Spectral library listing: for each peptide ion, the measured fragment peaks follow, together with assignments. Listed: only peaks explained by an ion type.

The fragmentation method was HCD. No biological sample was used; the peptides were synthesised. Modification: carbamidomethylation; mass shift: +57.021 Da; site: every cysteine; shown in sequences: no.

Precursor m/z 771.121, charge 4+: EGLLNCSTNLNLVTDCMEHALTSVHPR
```
110.0704,64 "imm H"
171.1117,43 "GL internal"
175.1179,86 "y1"
185.1643,76 "LV-CO internal"
187.0707,90 "b2"
199.1798,67 "LL-CO internal"
200.1384,77 "LN-CO internal"
201.1223,69 "VT internal"
213.1602,39 "LV internal"
227.1745,46 "LL internal"
228.1338,161 "LN internal"
272.1716,202 "y2"
275.0797,42 "NC internal"
282.1445,51 "b3-H2O"
300.1555,183 "b3"
341.2186,41 "LLN internal"
377.1116,39 "TDC internal"
385.2439,49 "a4"
409.2311,96 "y3"
413.2390,73 "b4"
509.2818,100 "y9 2+"
527.2786,52 "b5"
551.9207,37 "y14 3+"
595.3310,86 "y5"
669.3015,50 "b6-H2O"
670.2937,45 "b6-NH3"
687.3136,47 "b6"
696.3811,158 "y6"
719.3397,180 "y12 2+"
776.8568,160 "y13 2+"
809.4626,187 "y7"
818.8697,71 "y14-NH3 2+"
827.3773,999 "y14 2+"
867.9033,99 "y15-H2O 2+"
876.9124,707 "y15 2+"
880.5060,178 "y8"
924.9562,51 "y16-NH3 2+"
933.4562,226 "y16 2+"
981.9613,99 "y17-NH3 2+"
989.4335,113 "b9"
990.4700,306 "y17 2+"
1000.5267,56 "y9-NH3"
1017.5624,153 "y9"
1047.0129,58 "y18 2+"
1085.4923,37 "b10-NH3"
1102.5247,66 "b10"
1104.0366,50 "y19 2+"
1146.5830,84 "y10"
1216.5713,79 "b11"
1277.6329,36 "y11"
```
Est. probability: 99%

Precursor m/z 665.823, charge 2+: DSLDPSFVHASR
```
175.0714,44 "a2"
175.1190,13 "y1"
185.0920,13 "PS internal"
201.1234,12 "SL internal"
203.0662,167 "b2"
229.1183,39 "LD internal"
262.1509,35 "y2"
288.1551,19 "a3"
298.1395,206 "b3-H2O"
316.1501,106 "b3"
332.1602,11 "PSF internal"
333.1880,73 "y3"
402.2115,15 "y7 2+"
413.1665,52 "b4-H2O"
431.1770,304 "b4"
431.2302,13 "PSFV internal"
441.7324,25 "y8-H2O 2+"
450.7376,999 "y8 2+"
470.2468,154 "y4"
499.2458,14 "y9-H2O 2+"
508.2513,215 "y9 2+"
528.2315,13 "b5"
564.7933,117 "y10 2+"
569.3157,91 "y5"
608.3091,92 "y11 2+"
615.2607,10 "b6"
656.8177,134 "precursor-H2O 2+"
716.3837,53 "y6"
744.3176,13 "b7-H2O"
762.3296,23 "b7"
803.4156,58 "y7"
861.3978,32 "b8"
900.4681,759 "y8"
998.4589,30 "b9"
1015.4953,168 "y9"
1128.5804,16 "y10"
```
Est. probability: 99%